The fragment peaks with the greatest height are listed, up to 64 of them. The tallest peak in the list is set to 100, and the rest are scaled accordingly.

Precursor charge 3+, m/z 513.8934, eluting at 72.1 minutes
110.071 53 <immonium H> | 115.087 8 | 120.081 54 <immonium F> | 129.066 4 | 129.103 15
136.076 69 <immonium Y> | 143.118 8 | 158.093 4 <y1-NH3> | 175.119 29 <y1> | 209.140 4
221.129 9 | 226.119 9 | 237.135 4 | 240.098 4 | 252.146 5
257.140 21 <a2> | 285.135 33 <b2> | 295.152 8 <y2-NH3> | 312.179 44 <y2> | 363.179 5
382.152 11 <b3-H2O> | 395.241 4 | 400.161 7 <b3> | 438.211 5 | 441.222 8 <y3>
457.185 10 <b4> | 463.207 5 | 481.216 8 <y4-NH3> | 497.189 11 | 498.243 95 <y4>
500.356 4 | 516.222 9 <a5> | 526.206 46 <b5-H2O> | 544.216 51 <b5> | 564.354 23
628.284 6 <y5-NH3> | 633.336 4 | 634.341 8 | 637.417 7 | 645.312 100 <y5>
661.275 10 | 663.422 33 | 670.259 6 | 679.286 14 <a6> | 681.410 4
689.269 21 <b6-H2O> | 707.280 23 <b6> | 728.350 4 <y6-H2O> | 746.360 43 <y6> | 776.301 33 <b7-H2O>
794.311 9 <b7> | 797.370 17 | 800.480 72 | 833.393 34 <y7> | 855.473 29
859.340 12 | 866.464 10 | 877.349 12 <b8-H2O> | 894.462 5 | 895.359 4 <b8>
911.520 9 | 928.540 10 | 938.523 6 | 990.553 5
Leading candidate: HFDGSYSTFGEHR
Reliability: very high
PTMs: none
Monoisotopic mass: 1538.6539 Da
Bond coverage: 11 of 12
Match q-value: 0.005

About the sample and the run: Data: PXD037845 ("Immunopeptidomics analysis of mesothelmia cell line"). Origin (species): Homo sapiens. The peptides went into the measurement without being digested by a protease. Acquisition was done on Orbitrap Fusion.